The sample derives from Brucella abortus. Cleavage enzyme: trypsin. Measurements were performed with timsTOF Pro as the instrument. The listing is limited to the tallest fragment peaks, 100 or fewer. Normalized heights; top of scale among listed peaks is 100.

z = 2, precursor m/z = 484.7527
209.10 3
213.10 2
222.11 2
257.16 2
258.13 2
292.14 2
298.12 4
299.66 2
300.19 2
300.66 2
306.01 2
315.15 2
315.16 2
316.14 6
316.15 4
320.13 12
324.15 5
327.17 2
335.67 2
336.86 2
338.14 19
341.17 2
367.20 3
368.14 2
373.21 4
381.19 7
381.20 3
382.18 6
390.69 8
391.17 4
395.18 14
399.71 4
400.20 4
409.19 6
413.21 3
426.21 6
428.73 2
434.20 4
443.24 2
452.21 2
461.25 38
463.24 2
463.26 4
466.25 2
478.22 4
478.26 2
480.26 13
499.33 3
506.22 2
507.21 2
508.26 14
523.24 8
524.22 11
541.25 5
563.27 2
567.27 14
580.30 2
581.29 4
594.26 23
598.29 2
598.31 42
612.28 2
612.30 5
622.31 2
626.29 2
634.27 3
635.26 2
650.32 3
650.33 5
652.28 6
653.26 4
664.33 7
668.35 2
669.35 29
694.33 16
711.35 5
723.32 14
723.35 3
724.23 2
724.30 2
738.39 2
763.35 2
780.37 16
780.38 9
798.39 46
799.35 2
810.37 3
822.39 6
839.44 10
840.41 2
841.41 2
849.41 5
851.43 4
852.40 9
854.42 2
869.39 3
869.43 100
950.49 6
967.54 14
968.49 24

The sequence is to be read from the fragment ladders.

The precursor appears at m/z 484.7527 with charge 2+; its neutral mass is 967.491 Da.

The y-ion series, read from the C-terminus, with a start of 19.018 (water plus a proton):
y? 461.25: +442.23 = an unresolved gap
y? 598.31: +137.06 = H
y? 669.35: +71.04 = A
y? 798.39: +129.04 = E
y? 869.43: +71.04 = A
Step from the last y ion to MH+: 99.07 = V

Starting from a proton (1.007), the b series reads from the N-terminus:
b? 508.26: +507.25 = an unresolved gap
b? 694.33: +186.07 = W
b? 822.39: +128.06 = Q
Remainder from the last b ion to MH+ minus water: 128.10 = K

The peptide VAEAHWQK is the match, with a theoretical mass of 967.488 Da.

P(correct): 0.99
Peak identities: 461.25: y3, 598.31: y4, 299.66: y4^2, 669.35: y5, 798.39: y6, 869.43: y7, 508.26: b5, 694.33: b6, 822.39: b7, 443.24: y3-H2O, 580.30: y4-H2O, 581.29: y4-NH3, 780.38: y6-H2O, 390.69: y6-H2O^2, 851.43: y7-H2O, 852.40: y7-NH3, 426.21: y7-H2O^2, 480.26: a5, 968.49: p, 209.10: internal-AH, 320.13: internal-EAH-H2O, 324.15: internal-HW, 338.14: internal-EAH, 395.18: internal-AHW, 409.19: internal-AEAH, 523.24: internal-AHWQ, 524.22: internal-EAHW